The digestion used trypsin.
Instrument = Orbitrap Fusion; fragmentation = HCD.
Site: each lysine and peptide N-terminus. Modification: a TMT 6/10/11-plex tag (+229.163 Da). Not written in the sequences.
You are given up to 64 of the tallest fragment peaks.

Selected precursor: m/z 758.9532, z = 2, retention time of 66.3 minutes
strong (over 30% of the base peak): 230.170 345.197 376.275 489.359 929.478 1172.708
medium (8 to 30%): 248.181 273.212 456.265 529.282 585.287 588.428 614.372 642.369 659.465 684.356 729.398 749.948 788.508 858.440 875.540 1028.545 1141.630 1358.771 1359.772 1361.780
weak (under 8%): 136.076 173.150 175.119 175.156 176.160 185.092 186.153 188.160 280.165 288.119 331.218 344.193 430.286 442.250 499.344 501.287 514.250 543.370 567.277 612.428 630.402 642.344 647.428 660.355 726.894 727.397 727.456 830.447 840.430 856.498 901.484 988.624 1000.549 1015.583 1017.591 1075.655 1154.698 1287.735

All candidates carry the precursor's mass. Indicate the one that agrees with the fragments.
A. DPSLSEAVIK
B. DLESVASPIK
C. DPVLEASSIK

A.

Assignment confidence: firm
Peak assignments: 345.197 is b1, 230.170 is tag ion, 376.275 is y1, 1172.708 is y9, 489.359 is y2, 929.478 is b7, 1028.545 is b8, 875.540 is y6, 858.440 is b6, 659.465 is y4, 588.428 is y3, 1141.630 is b9, 529.282 is b3, 642.369 is b4, 614.372 is a4, 788.508 is y5, 749.948 is parent-H2O++, 729.398 is b5, 585.287 is PSLSEA internal, 988.624 is y7, 501.287 is a3, 1075.655 is y8, 830.447 is a6, 901.484 is a7, 1000.549 is a8, 1154.698 is y9-H2O, 185.092 is PS internal, 514.250 is PSLSE internal, 442.250 is b2, 288.119 is SEA internal, 840.430 is b6-H2O